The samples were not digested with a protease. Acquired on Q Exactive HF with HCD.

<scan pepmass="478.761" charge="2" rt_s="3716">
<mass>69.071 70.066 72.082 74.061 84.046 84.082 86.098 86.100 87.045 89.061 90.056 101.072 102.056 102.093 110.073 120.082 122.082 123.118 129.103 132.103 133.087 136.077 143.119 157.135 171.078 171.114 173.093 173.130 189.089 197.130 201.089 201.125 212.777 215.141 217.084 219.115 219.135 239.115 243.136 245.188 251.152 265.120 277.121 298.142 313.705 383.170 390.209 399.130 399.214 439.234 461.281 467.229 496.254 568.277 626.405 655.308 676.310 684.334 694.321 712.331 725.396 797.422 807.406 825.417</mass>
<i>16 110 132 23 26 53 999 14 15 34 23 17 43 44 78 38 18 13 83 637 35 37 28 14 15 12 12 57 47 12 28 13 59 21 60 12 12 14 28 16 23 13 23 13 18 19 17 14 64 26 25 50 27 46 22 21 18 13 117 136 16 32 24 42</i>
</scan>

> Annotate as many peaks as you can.
y_1 132.103, y_2 245.188, b_2 217.084, b_4 467.229, b_5 568.277, b_6 655.308, b_7 712.331, b_8 825.417, b_7-H2O 694.321, b_8-H2O 807.406, a_2 189.089, a_4 439.234, a_7 684.334, a_8 797.422, internal GI-CO 143.119, internal GI 171.114, internal EL-CO 215.141, internal HT 239.115, internal EL 243.136, internal LH 251.152, internal HTSG 383.170, imm T 74.061, imm E-H2O 84.046, imm L/I 86.098, imm E 102.056, imm H 110.073

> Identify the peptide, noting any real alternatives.
SELHTSGIL
Confidence in the match: 99%

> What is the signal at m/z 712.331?
It is b_7 at m/z 712.331: the first 7 residues (SELHTSG), charge 1+.

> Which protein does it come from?
Epiplakin (EPPK1, P58107), residues 2720 to 2728.

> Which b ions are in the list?
b2, b4, b5, b6, b7 and b8.